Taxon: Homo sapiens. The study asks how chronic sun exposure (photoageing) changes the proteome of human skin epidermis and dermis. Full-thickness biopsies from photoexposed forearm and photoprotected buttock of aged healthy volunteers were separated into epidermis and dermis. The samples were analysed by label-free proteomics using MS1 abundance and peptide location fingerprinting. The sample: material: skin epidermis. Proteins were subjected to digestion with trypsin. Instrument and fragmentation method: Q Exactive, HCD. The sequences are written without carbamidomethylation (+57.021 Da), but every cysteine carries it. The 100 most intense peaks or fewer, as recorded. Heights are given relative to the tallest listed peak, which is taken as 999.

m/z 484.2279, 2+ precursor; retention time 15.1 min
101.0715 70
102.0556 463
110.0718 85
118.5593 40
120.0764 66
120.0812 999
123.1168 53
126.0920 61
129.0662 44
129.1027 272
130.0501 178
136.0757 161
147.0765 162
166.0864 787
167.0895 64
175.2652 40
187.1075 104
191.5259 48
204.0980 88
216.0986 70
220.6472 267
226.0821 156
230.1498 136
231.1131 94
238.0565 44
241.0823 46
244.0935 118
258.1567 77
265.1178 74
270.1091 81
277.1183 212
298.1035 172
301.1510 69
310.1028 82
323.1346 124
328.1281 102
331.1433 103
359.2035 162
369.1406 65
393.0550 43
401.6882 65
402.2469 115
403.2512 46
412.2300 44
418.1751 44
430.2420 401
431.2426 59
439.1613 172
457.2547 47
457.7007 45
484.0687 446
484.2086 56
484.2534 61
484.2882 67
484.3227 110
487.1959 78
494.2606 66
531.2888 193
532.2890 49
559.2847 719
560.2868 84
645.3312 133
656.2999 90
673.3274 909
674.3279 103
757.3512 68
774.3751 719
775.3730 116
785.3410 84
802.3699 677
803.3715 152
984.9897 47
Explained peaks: y1+ (166.0864), b2+ (258.1567), b3+ (359.2035), b4+ (430.2420), b5+ (559.2847), b6+ (673.3274), b7+ (802.3699), b7++ (401.6882), y2-H2O+ (277.1183), b4-H2O+ (412.2300), b6-NH3+ (656.2999), b7-NH3+ (785.3410), a4+ (402.2469), a5+ (531.2888), a6+ (645.3312), a7+ (774.3751), int. EN-CO (216.0986), int. EN-H2O (226.0821), int. EN (244.0935), imm. E (102.0556), imm. F (120.0812), y1+ isotope (167.0895), a4+ isotope (403.2512), b4+ isotope (431.2426), a5+ isotope (532.2890), b5+ isotope (560.2868), b6+ isotope (674.3279), a7+ isotope (775.3730), b7+ isotope (803.3715)
Peptide: RTTAENEF [high, 99%]
PTMs: none
Mass error: +0.6 ppm
Explained intensity: 65%
Bonds covered: 6 of 7
Measured neutral mass: 966.441 Da
Order taken from the database: R1-T2